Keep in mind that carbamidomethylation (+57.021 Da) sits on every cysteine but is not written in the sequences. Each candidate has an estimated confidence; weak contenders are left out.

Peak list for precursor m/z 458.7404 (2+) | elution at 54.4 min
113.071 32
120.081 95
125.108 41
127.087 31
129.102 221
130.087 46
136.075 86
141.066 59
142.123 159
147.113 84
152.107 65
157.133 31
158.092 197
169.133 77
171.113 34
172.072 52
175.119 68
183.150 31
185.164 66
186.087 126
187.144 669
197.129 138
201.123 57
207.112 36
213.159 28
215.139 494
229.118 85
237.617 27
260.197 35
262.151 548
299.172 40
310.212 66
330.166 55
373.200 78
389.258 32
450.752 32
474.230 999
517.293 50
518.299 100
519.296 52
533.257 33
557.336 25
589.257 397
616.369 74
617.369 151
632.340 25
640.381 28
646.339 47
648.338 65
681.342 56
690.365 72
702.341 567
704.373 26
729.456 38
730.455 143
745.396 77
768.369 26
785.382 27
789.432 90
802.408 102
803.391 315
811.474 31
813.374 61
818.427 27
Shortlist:
#1 LTIDPDSR, almost certain, 99%
Error: +0.1 ppm
Residues the ladder does not order: P5-D6
Peak assignments: 474.230 -> y4, 187.144 -> a2, 702.341 -> y6, 262.151 -> y2, 215.139 -> b2, 589.257 -> y5, 803.391 -> y7, 158.092 -> y1-NH3, 197.129 -> b2-H2O, 229.118 -> int(ID), 175.119 -> y1, 310.212 -> b3-H2O, 201.123 -> int(ID-CO), 330.166 -> int(TID), 237.617 -> y4^2, 785.382 -> y7-H2O

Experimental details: FASP (pure cultures, matrix 1) or S-Trap (matrices 2, 3) lysis and tryptic digestion, C18 desalting; peptides mixed at defined ratios; 1 µg on 75 cm C18 nanoLC, 140 min gradient, Orbitrap Exploris 480 DDA top15. Protease: trypsin. The instrument in this experiment was Orbitrap Exploris 480; ions were fragmented by HCD.